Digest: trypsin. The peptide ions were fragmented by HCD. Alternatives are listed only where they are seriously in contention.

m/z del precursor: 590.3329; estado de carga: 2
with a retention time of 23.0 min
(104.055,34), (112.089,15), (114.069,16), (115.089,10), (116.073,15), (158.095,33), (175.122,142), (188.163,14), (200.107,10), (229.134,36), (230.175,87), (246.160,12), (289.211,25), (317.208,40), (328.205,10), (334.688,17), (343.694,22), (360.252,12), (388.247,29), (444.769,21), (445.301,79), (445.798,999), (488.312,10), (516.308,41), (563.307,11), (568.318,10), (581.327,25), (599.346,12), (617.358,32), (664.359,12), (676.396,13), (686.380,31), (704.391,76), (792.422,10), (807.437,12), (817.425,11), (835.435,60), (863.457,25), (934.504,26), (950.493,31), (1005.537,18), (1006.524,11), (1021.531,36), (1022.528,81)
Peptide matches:
1) (tmt)-SAQTSMVAR	90%
Monoisotopic mass: 1178.6280 Da; Precursor mass error: +19.7 ppm; Bond coverage: 8 of 8; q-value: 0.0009; Measured neutral mass: 1178.651 Da; Order not fixed by the main ion series: none
Matched peaks:
| m/z | ion |
|---|---|
| 175.12 | y1 |
| 246.16 | y2 |
| 563.31 | y5 |
| 664.36 | y6 |
| 792.42 | y7 |
| 863.46 | y8 |
| 317.21 | b1 |
| 388.25 | b2 |
| 516.31 | b3 |
| 617.36 | b4 |
| 704.39 | b5 |
| 835.44 | b6 |
| 934.50 | b7 |
| 1005.54 | b8 |
| 158.10 | y1-NH3 |
| 229.13 | y2-NH3 |
| 328.21 | y3-NH3 |
| 599.35 | b4-H2O |
| 686.38 | b5-H2O |
| 817.43 | b6-H2O |
| 289.21 | a1 |
| 360.25 | a2 |
| 488.31 | a3 |
| 676.40 | a5 |
| 807.44 | a6 |
| 581.33 | precursor-H2O(2+) |
| 104.06 | M immonium |
| 112.09 | R-NH3 immonium |
| 230.18 | tag ion |